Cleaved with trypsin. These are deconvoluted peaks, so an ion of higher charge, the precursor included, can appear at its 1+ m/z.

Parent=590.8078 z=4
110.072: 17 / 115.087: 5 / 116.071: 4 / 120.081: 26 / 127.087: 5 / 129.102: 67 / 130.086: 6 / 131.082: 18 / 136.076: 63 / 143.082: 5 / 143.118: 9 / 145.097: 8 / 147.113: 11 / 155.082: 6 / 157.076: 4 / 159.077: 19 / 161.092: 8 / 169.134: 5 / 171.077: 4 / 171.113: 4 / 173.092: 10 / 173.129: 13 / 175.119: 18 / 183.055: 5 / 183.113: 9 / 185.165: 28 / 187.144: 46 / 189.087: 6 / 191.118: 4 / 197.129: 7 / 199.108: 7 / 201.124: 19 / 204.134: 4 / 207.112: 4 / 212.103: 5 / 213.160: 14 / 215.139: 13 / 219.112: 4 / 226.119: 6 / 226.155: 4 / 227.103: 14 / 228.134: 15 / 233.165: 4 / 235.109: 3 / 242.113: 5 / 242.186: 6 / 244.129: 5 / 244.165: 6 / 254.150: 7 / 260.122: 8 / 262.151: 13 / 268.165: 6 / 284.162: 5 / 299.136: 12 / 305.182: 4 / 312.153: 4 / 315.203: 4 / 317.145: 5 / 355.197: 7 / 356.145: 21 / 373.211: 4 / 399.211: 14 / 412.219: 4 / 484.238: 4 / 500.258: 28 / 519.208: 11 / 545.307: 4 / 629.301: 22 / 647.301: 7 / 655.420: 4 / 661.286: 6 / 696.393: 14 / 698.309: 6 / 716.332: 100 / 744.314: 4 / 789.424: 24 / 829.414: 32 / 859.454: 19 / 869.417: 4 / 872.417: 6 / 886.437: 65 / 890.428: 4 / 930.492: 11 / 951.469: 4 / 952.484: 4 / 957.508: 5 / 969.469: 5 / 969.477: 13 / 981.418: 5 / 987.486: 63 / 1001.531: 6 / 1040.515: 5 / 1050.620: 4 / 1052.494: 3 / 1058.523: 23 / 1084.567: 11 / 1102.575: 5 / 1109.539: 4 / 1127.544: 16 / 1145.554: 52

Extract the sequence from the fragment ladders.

Precursor m/z = 590.8078, charge = 4+, neutral mass = 2359.202 Da.

y ladder (C-terminus first), start = water + proton (19.018):
y1 175.119: +156.101 = R
y2 262.151: +87.032 = S
y3 399.211: +137.060 = H
y4 500.258: +101.047 = T
y5 629.301: +129.043 = E
y6 716.332: +87.031 = S
y7 829.414: +113.082 = L/I
y8 886.437: +57.023 = G
y9 987.486: +101.049 = T
y10 1058.523: +71.037 = A
y11 1145.554: +87.031 = S
MH+ - last y ion: 1214.66 = a stretch of undetermined residues

b ions, from the N-terminus, starting at a proton (1.007):
b2 213.160: +212.153 = possibly L/I + V
b? 696.393: +483.233 = a stretch of undetermined residues
b? 859.454: +163.061 = Y
b? 930.492: +71.038 = A
b? 1001.531: +71.039 = A
b? 1102.575: +101.044 = T

Between the cleavages of b 1102.575 and y 1145.554, by the precursor mass: 113.09 = L/I

That gives [gap 212.153][gap 483.233]YAATLSATGLSETHSR; these steps do not settle the rest. L = Leu or Ile.

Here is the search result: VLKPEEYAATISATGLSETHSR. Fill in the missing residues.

212.153: VL, 212.152 by calculation
483.233: KPEE, 483.233 by calculation
Peptide mass: 2359.202 Da (calculated).

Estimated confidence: high
Fragment matches:
175.119  y1 +R
262.151  y2 +S
399.211  y3 +H
500.258  y4 +T
629.301  y5 +E
716.332  y6 +S
829.414  y7 +L
886.437  y8 +G
987.486  y9 +T
1058.523  y10 +A
1145.554  y11 +S
213.160  b2 +VL
696.393  b6
859.454  b7 +Y
930.492  b8 +A
1001.531  b9 +A
1102.575  b10 +T
869.417  y8-NH3
969.477  y9-H2O
1040.515  y10-H2O
1127.544  y11-H2O
1084.567  b10-H2O
185.165  a2
115.087  internal AA-CO
131.082  internal SA-CO
143.082  internal AA
143.118  internal GL-CO
145.097  internal AT-CO
155.082  internal AT-H2O
159.077  internal SA
171.113  internal GL
173.092  internal AT
173.129  internal IS-CO
183.113  internal IS-H2O
187.144  internal TI-CO
197.129  internal TI-H2O
199.108  internal PE-CO
201.124  internal IS
207.112  internal YA-CO
215.139  internal TI
226.119  internal AAT-H2O
226.155  internal KP
227.103  internal PE
235.109  internal YA
242.113  internal SAT-H2O
242.186  internal LK
244.129  internal AAT
260.122  internal SAT
317.145  internal SATG
355.197  internal KPE
356.145  internal PEE
373.211  internal ATIS
484.238  internal KPEE
519.208  internal PEEY
661.286  internal PEEYAA
110.072  immonium H
136.076  immonium Y